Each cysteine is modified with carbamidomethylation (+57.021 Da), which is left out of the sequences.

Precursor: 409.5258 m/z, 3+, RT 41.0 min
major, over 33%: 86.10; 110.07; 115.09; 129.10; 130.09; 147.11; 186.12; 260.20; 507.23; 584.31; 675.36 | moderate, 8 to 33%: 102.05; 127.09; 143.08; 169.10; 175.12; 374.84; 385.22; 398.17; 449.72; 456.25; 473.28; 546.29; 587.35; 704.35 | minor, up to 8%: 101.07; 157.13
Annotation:
86.10 Imm-L/I
102.05 Imm-E
110.07 Imm-H
129.10 y1-H2O
130.09 y1-NH3
147.11 y1
186.12 a2
260.20 y2
449.72 y8++
507.23 y9++
704.35 y6
Proposed peptide: NVDGHDAEEIK (99%)
Modified residues: none
Molecular formula: C50H79N15O21
Monoisotopic mass: 1225.5575 Da
Error: -1.6 ppm
Explained intensity: 59%
Backbone bonds with an ion: 5 of 10
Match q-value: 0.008
Protein match: Transketolase (tktA, Q88D62)
Species: Pseudomonas putida
Residues the ladder does not order: N1-V2, G4-H5, D6-E9
Likely co-fragmented peptide: RVEAQVEAQAK [z=3] - b3 385.22, b4 456.25, y5 546.29, b5 584.31

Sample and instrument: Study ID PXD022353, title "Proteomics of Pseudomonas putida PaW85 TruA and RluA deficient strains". Species of origin: Pseudomonas putida KT2440. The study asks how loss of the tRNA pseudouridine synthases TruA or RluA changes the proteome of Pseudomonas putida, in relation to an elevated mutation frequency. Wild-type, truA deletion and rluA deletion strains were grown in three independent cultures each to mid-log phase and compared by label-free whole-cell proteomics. Sample conditions: strain: PaW85 (KT2440 isogenic); material: whole cells; genotype: rluA deletion; medium: M9 glucose + casamino acids; time: mid-log phase. Enzymatic digestion was performed using trypsin. The experiment used LTQ Orbitrap XL as its mass spectrometer.